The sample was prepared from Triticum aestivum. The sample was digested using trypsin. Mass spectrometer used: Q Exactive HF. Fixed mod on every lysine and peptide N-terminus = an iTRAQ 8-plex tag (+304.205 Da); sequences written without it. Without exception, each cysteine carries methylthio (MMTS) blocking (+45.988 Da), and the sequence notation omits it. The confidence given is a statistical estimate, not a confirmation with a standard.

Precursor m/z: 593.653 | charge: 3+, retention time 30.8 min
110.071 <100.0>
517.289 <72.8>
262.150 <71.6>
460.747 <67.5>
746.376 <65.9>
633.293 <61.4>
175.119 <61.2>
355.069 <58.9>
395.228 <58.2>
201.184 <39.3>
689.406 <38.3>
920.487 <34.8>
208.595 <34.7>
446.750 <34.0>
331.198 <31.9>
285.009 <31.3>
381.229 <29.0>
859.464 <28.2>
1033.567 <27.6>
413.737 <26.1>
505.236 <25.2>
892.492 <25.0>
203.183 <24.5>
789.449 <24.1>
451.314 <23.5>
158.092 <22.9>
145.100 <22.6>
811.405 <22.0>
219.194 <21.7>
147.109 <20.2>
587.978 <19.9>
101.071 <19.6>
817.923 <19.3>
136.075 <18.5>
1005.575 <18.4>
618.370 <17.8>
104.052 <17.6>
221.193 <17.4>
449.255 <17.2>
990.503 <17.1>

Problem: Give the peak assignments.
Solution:
| m/z | ion |
|---|---|
| 175.12 | y1 |
| 262.15 | y2 |
| 505.24 | y4 |
| 633.29 | y5 |
| 746.38 | y6 |
| 859.46 | y7 |
| 990.50 | y8 |
| 331.20 | b3 2+ |
| 789.45 | b4 |
| 395.23 | b4 2+ |
| 920.49 | b5 |
| 460.75 | b5 2+ |
| 1033.57 | b6 |
| 517.29 | b6 2+ |
| 158.09 | y1-NH3 |
| 892.49 | a5 |
| 1005.58 | a6 |
| 587.98 | precursor-NH3 3+ |
| 101.07 | Q immonium |
| 104.05 | M immonium |

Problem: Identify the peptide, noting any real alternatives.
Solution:
1. RAEQMLIQNESR | very strong